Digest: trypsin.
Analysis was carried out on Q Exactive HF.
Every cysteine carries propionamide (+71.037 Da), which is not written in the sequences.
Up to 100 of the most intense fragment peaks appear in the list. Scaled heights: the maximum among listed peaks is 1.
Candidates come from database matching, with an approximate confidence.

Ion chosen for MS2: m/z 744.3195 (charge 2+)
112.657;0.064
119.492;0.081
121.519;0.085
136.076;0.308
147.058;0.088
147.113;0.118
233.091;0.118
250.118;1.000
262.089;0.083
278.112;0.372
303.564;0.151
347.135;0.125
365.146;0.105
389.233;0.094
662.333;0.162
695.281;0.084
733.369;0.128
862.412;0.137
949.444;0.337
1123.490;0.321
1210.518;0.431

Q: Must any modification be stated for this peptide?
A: Modifications to report: none.

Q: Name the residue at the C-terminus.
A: K (lysine).

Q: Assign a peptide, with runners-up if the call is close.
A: NYSCSEASADLEK - confident, 99%

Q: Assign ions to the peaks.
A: immonium Y 136.076, y1 147.113, a2 250.118, b2 278.112, b3-H2O 347.135, b3 365.146, y6 662.333, y7 733.369, y8 862.412, y9 949.444, y10 1123.490, y11 1210.518

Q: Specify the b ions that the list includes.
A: b2 and b3.

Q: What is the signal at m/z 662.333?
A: The peak at m/z 662.333 comes from y6, that is, the last 6 residues (SADLEK), charge 1+.